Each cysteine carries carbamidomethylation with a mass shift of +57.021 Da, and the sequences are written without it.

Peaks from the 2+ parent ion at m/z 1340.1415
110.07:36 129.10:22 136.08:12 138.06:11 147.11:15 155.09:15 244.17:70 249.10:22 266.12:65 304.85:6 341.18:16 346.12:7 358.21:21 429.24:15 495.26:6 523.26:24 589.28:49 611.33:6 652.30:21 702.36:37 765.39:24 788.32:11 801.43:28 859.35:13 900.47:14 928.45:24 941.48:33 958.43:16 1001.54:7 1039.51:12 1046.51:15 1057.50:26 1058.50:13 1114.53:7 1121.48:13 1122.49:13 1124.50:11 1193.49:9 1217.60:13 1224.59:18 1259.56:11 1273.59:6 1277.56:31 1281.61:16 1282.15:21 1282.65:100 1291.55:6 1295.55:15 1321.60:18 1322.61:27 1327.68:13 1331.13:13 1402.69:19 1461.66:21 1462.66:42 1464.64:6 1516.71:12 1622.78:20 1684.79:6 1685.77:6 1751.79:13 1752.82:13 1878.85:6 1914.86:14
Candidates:
1. HQTGVELYEGYGQSETVVICANPK (prob. 99%)
Modifications: only the fixed ones
Precursor error: +1.4 ppm
Bonds covered: 17 of 23
Protein: Acyl-coenzyme A synthetase ACSM5, mitochondrial (ACSM5, Q6NUN0)
Residues: 360-383
Protein's organism: Homo sapiens
Order not shown by the fragments: H1-Q2, T3-V5, G12-Q13, S14-E15, T16-V17
Peak assignments:
110.07,H immonium
129.10,y1-H2O
136.08,Y immonium
147.11,y1
244.17,y2
249.10,b2-NH3
266.12,b2
341.18,y3-NH3
346.12,internal-CAN
358.21,y3
429.24,y4
495.26,a5
523.26,b5
589.28,y5
652.30,b6
702.36,y6
765.39,b7
801.43,y7
928.45,b8
1001.54,y9
1057.50,b9
1114.53,b10
1217.60,y11
1259.56,b11-H2O
1277.56,b11
1327.68,y12-H2O
1331.13,precursor-H2O²⁺
1402.69,y13
1462.66,b13
1622.78,y15
1878.85,b17
1914.86,y17

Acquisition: This sample is of Homo sapiens origin. The sample: material: liver tissue; method: LC-MS/MS, Q Exactive HF. The peptides come from proteins digested with trypsin. Precursor fragmentation: HCD.